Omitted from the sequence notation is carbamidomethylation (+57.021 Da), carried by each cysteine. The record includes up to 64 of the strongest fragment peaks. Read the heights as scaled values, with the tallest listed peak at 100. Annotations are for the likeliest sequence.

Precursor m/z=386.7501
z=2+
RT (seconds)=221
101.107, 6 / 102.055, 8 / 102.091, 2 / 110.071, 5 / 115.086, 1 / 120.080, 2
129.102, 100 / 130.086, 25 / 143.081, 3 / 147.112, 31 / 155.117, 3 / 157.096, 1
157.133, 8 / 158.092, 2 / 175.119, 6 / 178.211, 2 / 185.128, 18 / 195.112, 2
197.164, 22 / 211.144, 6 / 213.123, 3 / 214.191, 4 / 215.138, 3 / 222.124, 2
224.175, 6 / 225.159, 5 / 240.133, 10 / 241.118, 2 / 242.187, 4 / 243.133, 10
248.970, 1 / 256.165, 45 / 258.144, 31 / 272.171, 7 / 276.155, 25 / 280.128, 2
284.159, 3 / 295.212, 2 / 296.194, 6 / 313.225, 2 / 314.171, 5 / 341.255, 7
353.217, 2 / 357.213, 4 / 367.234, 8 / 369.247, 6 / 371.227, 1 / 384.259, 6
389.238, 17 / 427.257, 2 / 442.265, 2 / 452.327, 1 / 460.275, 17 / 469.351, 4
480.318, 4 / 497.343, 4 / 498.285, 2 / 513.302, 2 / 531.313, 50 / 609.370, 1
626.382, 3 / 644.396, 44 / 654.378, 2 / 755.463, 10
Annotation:
y1	147.112
y2	276.155
y3	389.238
y4	460.275
y5	531.313
y6	644.396
b2	242.187
b3	313.225
b4	384.259
b5	497.343
b6	626.382
y1-H2O	129.102
y1-NH3	130.086
y2-H2O	258.144
y3-H2O	371.227
y4-H2O	442.265
y5-H2O	513.302
b2-H2O	224.175
b2-NH3	225.159
b3-H2O	295.212
b3-NH3	296.194
b4-NH3	367.234
b5-NH3	480.318
a1	101.107
a2	214.191
a5	469.351
int. AA-CO	115.086
int. AA	143.081
int. LA-CO	157.133
int. LA	185.128
int. LE-CO	215.138
int. LE	243.133
int. LAA	256.165
int. ALE	314.171
int. LAAL	369.247
imm(E)	102.055
Peptide: KLAALEK
Estimated confidence: 99%
PTMs: none
Elemental formula: C35H65N9O10
Precursor error: +0.3 ppm
Intensity explained: 82%
Cleavages seen: 6 of 6
Order not shown by the fragments: none

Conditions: The sample was digested using trypsin. Spectra were acquired on Orbitrap Fusion Lumos.